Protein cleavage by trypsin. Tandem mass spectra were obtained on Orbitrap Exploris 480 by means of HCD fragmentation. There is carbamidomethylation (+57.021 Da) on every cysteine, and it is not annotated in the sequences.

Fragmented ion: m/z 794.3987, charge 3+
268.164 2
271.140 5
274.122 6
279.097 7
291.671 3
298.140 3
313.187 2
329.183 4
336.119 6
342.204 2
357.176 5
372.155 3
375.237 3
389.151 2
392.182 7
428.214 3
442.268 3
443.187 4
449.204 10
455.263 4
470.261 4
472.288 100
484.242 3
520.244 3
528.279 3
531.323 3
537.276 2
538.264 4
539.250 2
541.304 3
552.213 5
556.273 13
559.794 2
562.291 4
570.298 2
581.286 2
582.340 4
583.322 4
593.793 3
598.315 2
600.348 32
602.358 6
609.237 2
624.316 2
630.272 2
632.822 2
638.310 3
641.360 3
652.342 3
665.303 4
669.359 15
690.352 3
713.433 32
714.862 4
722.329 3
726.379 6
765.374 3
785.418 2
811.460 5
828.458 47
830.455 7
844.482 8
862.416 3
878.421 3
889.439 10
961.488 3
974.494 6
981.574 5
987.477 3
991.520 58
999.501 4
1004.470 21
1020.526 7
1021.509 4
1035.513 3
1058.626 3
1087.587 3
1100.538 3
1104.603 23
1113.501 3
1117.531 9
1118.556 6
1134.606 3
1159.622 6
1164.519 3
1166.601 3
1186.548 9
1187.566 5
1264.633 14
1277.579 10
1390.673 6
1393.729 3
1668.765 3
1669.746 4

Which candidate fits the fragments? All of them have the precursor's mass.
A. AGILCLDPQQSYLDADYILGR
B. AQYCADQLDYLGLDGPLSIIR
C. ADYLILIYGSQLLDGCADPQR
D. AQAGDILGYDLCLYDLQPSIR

The answer is AQAGDILGYDLCLYDLQPSIR, option D. Number of matched b and y ions: 0 for A, 0 for B, 0 for C and 19 for D.

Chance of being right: 99%
What each peak is: 375.24 y3, 472.29 y4, 600.35 y5, 713.43 y6, 828.46 y7, 991.52 y8, 1104.60 y9, 1264.63 y10, 632.82 y10++, 271.14 b3, 443.19 b5, 556.27 b6, 669.36 b7, 726.38 b8, 889.44 b9, 1004.47 b10, 1277.58 b12, 1390.67 b13, 1668.77 b15, 455.26 y4-NH3, 582.34 y5-H2O, 583.32 y5-NH3, 291.67 y5-H2O++, 974.49 y8-NH3, 1087.59 y9-NH3, 624.32 y10-NH3++, 961.49 y16-NH3++, 538.26 b6-H2O, 539.25 b6-NH3, 652.34 b7-NH3, 1100.54 b11-NH3, 528.28 a6, 641.36 a7, 274.12 int LC, 279.10 int YD, 336.12 int GYD, 342.20 int DIL, 357.18 int DLQ, 372.16 int QAGD, 389.15 int DLC, 392.18 int YDL, 449.20 int LGYD, 520.24 int YDLQ, 552.21 int YDLC